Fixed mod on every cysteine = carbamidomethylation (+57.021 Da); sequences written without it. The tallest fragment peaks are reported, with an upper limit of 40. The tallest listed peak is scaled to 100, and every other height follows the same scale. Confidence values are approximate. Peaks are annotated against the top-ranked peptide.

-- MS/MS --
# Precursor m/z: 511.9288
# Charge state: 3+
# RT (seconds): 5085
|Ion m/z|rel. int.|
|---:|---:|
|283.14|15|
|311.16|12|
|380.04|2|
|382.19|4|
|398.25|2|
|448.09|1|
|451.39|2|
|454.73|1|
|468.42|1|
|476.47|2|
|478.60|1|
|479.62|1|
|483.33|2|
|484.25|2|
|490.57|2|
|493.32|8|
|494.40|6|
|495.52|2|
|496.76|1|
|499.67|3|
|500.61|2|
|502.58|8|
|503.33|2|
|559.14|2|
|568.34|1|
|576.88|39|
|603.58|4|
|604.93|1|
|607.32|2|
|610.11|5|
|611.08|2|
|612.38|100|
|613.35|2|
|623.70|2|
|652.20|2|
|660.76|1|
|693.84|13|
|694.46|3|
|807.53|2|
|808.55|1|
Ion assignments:
m/z 612.38: y10++
m/z 576.88: y9++
m/z 283.14: a2
m/z 693.84: y11++
m/z 311.16: b2
m/z 382.19: b3
Possible peptides:
  FYAPQFLNHFNK[+8.0142], probable
Elemental formula: C69[13C]6H100N16[15N]2O17
Mass error: -0.7 ppm
Matched intensity: 69%
Bond coverage: 3 of 11
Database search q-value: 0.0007
Source protein: DUF4393 domain-containing protein (NWMN_0274, A0A0H3KFS4)
Position in protein: 205-216
Taxon: Staphylococcus aureus
Neutral mass: 1532.765 Da

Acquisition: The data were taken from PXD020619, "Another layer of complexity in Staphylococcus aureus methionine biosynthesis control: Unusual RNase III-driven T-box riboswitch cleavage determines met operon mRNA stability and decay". This sample is of Staphylococcus aureus subsp. aureus str. Newman origin. Digest: trypsin. Fragmented using CID. MS2 resolution: low (0.5 m/z tolerance).